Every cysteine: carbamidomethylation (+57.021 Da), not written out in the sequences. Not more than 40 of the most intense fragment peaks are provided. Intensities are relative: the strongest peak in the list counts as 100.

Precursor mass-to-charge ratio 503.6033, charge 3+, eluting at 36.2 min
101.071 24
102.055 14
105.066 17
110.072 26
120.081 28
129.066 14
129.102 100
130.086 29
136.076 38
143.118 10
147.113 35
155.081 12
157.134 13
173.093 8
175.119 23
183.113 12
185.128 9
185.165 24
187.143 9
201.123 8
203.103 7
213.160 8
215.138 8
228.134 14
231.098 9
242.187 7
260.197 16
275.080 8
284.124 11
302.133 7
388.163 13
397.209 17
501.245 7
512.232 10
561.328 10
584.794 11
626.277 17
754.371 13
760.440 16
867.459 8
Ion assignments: a2 (101.071); imm(E) (102.055); b2 (129.066); y1-H2O (129.102); y1-NH3 (130.086); imm(Y) (136.076); y1 (147.113); b3 (228.134); internal-ATE-H2O (284.124); internal-ATE (302.133); y3 (397.209); y4 (512.232); y10^2 (584.794); y5 (626.277); y6 (754.371); y7 (867.459)
Rank 1: GAVIATELKNN(deam)SYK
Probability correct: 95%
PTMs: deamidation on N11; Chemical formula: C66H109N17O23; Theoretical neutral mass: 1507.7882 Da; Backbone bonds with an ion: 9 of 13; Protein match: Eukaryotic translation initiation factor 3 subunit D (EIF3D, O15371); Protein positions: 418-431; Observed mass: 1507.788 Da; Order not fixed by the main ion series: G1-A2, A5-E7, S12-Y13

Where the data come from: Organism of origin: Homo sapiens. Digested with trypsin. MS/MS fragmentation: HCD.